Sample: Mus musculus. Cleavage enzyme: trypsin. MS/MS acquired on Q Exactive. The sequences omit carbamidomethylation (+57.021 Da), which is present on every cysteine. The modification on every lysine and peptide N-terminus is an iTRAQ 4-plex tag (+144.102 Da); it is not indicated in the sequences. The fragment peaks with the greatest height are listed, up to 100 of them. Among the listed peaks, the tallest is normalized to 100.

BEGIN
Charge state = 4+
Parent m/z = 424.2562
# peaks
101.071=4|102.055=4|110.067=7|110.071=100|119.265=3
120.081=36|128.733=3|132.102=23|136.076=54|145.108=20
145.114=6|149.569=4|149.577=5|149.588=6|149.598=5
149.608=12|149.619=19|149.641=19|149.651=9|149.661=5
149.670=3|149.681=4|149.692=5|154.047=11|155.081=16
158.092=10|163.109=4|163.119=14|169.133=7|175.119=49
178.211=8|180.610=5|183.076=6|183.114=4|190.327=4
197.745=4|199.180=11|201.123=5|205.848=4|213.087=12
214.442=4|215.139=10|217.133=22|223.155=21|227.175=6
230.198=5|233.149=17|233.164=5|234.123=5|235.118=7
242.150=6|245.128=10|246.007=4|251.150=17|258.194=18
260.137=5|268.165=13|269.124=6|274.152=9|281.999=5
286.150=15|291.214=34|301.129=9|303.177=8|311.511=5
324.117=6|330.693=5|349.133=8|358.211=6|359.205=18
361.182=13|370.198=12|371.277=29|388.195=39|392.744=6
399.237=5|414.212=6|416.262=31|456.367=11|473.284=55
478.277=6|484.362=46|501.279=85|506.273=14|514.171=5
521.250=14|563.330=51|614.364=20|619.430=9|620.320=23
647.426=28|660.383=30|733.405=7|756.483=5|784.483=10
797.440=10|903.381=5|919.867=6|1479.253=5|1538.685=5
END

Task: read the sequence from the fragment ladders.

The precursor appears at m/z 424.2562 with charge 4+; its neutral mass is 1692.996 Da.

y ions in order from the C-terminus, measured from water plus a proton (19.018):
y1 175.119: +156.101 = R
y2 303.177: +128.058 = Q
y3 416.262: +113.085 = L/I
y4 563.330: +147.068 = F
y5 660.383: +97.053 = P
y6 797.440: +137.057 = H
Difference between MH+ and the last y ion: 896.56 = an unread stretch

The b series goes from the N-terminus, and its starting value is a proton (1.007):
b1 258.194: +257.187 = L/I with the terminal +144.10
b2 371.277: +113.083 = L/I
b3 484.362: +113.085 = L/I
b4 647.426: +163.064 = Y
b5 784.483: +137.057 = H

Given the precursor mass, the b ion at 784.483 and the y ion at 797.440 break bonds that are 113.09 apart: L/I

So the match is LLLYHLHPFLQR, and its mass works out to 1692.995 Da. The masses do not tell L from I, so that choice is not read from the ladders.

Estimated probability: 99%
Fragment ions: Q immonium at 101.07; H immonium at 110.07; F immonium at 120.08; Y immonium at 136.08; cleaved tag at 145.11; y1-NH3 at 158.09; y1 at 175.12; a1 at 230.20; b1 at 258.19; y2-NH3 at 286.15; y2 at 303.18; y5²⁺ at 330.69; PFL internal at 358.21; b2 at 371.28; b5²⁺ at 392.74; y3-NH3 at 399.24; LYH internal at 414.21; y3 at 416.26; a3 at 456.37; b3 at 484.36; y4 at 563.33; a4 at 619.43; b4 at 647.43; y5 at 660.38; b5 at 784.48; y6 at 797.44